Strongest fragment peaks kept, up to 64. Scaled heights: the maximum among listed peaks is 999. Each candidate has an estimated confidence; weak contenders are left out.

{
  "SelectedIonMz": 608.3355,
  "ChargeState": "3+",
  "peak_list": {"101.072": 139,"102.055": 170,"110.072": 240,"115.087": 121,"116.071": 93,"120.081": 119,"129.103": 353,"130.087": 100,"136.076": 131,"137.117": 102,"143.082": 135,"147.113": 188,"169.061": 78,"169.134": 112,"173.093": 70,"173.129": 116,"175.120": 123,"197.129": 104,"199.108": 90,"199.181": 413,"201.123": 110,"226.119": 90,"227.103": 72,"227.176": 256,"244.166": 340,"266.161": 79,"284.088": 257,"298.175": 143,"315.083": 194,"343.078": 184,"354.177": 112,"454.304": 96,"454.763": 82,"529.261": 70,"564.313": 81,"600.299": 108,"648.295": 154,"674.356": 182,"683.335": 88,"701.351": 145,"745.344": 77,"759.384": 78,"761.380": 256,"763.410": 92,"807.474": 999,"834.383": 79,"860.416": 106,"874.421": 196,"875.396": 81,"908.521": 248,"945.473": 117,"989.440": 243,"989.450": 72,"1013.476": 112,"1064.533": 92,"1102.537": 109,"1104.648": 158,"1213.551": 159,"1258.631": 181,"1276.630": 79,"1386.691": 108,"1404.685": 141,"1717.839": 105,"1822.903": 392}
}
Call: AATTTTATPVTPQQPIPK
Confidence: 0.90
PTMs: none | Molecular formula: C80H135N21O27 | Theoretical neutral mass: 1821.9836 Da | Precursor error: +0.6 ppm | Explained intensity: 37% | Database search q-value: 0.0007 | Observed mass: 1821.985 Da | Residues whose order the peaks leave open: T3-T8, P9-V10, P12-Q14, P15-I16
Fragment assignments:
- y7, 807.474
- y1-H2O, 129.103
- y2, 244.166
- y8, 908.521
- y1, 147.113
- y10, 1104.648
- b8-H2O, 701.351
- int(TPV), 298.175
- imm Q, 101.072
- b2, 143.082
- a2, 115.087
- int(PQQ), 354.177
- b7-H2O, 600.299
- y1-NH3, 130.087
- y4, 454.304
- b3-H2O, 226.119
- y8^2, 454.763
- int(PQQPI), 564.313
- b6-H2O, 529.261

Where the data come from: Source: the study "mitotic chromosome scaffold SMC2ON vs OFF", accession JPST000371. Sample source (organism): Gallus gallus. The sample: material: mitotic chromosome scaffold; silac mix: SMC2 on versus SMC2 off. Protease: trypsin. Spectra were acquired on LTQ Orbitrap Velos.